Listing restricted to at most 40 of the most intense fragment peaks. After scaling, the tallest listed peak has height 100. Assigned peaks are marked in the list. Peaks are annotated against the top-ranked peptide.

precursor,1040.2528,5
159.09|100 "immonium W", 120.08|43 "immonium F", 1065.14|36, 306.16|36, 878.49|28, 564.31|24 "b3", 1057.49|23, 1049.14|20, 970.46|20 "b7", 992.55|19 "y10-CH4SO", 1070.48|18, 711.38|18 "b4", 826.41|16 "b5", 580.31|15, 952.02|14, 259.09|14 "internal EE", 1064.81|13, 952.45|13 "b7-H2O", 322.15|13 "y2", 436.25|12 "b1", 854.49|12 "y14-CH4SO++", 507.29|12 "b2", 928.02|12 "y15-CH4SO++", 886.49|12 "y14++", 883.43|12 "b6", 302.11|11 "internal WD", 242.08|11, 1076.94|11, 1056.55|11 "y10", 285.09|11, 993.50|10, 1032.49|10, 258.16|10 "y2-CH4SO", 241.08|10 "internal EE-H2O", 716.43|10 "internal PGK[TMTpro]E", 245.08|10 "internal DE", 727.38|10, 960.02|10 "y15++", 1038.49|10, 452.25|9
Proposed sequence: [TMTpro]-MAGFDGSAWDEEEEEPPDHQY[Phospho]Y[Phospho]NDFPGK[TMTpro]EPPLGGVVDM[Oxidation]R via the M+2 peak
Confidence in the match: probable
Alternative assignments: -
PTMs: a TMTpro tag on the N-terminus, phosphorylation on Y21, phosphorylation on Y22, a TMTpro tag on K28 and oxidation on M38; Elemental formula: C210[13C]14H324N50[15N]4O80P2S2; Explained intensity: 60%; Bonds covered: 11 of 38; Order not shown by the fragments: A8-D24, P26-E29, P30-D37, M38-R39

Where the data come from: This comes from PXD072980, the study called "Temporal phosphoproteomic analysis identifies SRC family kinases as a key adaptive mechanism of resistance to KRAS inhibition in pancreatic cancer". Organism of origin: Homo sapiens. Conditions of this sample: strain: Panc 04.03; material: pancreatic cancer cells. Protein digestion was performed with trypsin. Instrument: Orbitrap Exploris 480, HCD.